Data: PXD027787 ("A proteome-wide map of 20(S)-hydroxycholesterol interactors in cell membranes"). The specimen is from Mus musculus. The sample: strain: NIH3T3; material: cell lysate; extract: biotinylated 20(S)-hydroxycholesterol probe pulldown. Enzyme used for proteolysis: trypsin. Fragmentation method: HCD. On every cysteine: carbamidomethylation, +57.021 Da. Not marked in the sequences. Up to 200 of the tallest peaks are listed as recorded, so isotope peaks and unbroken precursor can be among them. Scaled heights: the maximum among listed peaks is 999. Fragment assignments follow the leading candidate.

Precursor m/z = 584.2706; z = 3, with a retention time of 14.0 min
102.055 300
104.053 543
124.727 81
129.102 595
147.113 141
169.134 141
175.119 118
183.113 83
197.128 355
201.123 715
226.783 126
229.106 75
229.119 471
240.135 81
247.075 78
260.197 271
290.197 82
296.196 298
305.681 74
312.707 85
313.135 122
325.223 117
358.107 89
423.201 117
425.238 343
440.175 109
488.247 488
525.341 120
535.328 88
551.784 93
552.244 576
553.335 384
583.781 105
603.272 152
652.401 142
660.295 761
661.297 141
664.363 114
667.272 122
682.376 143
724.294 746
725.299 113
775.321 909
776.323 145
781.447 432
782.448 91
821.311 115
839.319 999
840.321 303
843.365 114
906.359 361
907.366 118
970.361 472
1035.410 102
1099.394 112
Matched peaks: 175.119 = y1+, 423.201 = y3+, 552.244 = y4+, 667.272 = y5+, 724.294 = y6+, 839.319 = y7+, 970.361 = y8+, 1099.394 = y9+, 229.119 = b2+, 553.335 = b5+, 652.401 = b6+, 781.447 = b7+, 488.247 = y4-CH4SO+, 603.272 = y5-CH4SO+, 660.295 = y6-CH4SO+, 775.321 = y7-CH4SO+, 821.311 = y7-H2O+, 906.359 = y8-CH4SO+, 1035.410 = y9-CH4SO+, 535.328 = b5-H2O+, 201.123 = a2+, 525.341 = a5+, 169.134 = internal PV-CO, 197.128 = internal PV, 247.075 = internal MD, 296.196 = internal PVV, 325.223 = internal KPV, 425.238 = internal PVVE, 102.055 = imm. E, 104.053 = imm. M, 661.297 = y6-CH4SO+ iso1, 725.299 = y6+ iso1, 776.323 = y7-CH4SO+ iso1, 782.448 = b7+ iso1, 840.321 = y7+ iso1, 907.366 = y8-CH4SO+ iso1
Best match: VEKPVVEMDGDEM[Oxidation]TR
Match probability: 0.99
PTMs: oxidation on M13
Calculated monoisotopic mass: 1749.7913 Da
Mass error: -0.8 ppm
Explained intensity: 82%
Cleavages seen: 10 of 14
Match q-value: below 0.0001
Taxon: Mus musculus
Order taken from the database: V1-E2, K3-V5, M13-T14